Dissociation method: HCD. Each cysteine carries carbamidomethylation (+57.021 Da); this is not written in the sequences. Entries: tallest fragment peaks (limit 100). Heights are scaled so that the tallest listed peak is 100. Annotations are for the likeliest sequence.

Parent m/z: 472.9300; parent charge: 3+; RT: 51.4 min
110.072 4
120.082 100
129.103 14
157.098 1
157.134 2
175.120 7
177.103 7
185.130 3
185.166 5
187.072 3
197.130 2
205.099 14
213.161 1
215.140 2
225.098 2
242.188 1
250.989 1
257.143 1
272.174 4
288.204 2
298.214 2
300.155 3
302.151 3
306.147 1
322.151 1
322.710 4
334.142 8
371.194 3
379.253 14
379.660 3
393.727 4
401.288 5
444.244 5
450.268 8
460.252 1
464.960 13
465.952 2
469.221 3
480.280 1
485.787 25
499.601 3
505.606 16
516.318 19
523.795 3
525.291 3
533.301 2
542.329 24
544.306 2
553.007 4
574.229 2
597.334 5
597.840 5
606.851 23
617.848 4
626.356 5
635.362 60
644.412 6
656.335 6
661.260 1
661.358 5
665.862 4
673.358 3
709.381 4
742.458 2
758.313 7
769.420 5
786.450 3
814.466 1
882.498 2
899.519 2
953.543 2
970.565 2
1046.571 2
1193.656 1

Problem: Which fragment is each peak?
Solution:
175.120 y1
272.174 y2
673.358 y5
786.450 y6
393.727 y6^2
450.268 y7^2
970.565 y8
485.787 y8^2
542.329 y9^2
606.851 y10^2
635.362 y11^2
205.099 b2
334.142 b3
525.291 y4-NH3
656.335 y5-NH3
769.420 y6-NH3
882.498 y7-NH3
953.543 y8-NH3
626.356 y11-H2O^2
177.103 a2
306.147 a3
157.134 internal-IA-CO
185.130 internal-IA
187.072 internal-GE
298.214 internal-IAL
300.155 internal-GEI
371.194 internal-GEIA
120.082 imm F

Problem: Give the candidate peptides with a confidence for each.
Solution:
  FGEIALLMNRPR | high, 90%